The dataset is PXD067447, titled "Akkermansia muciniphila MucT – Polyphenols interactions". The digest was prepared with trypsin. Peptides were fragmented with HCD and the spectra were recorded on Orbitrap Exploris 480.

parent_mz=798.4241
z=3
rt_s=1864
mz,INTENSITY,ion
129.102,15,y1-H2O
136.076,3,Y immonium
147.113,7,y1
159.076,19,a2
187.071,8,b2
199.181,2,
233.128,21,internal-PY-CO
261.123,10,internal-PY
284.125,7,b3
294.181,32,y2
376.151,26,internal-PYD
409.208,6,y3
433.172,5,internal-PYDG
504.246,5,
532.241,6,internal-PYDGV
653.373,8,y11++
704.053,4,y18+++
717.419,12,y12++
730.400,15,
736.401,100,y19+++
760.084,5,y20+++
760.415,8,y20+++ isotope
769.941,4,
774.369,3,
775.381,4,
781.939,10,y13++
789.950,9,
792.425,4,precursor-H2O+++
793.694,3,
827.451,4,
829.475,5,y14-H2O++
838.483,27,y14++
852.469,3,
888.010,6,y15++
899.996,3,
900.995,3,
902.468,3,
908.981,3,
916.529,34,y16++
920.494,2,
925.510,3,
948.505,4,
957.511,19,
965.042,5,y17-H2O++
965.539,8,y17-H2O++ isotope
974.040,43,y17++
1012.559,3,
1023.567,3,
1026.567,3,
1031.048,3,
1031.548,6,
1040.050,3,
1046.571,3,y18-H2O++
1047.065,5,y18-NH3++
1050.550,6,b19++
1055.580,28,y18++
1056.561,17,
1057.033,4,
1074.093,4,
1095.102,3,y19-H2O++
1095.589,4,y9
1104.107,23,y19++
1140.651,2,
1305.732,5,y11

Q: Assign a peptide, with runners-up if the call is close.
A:
1. DAPYDGVLEKPLRITGMKDFK [99%]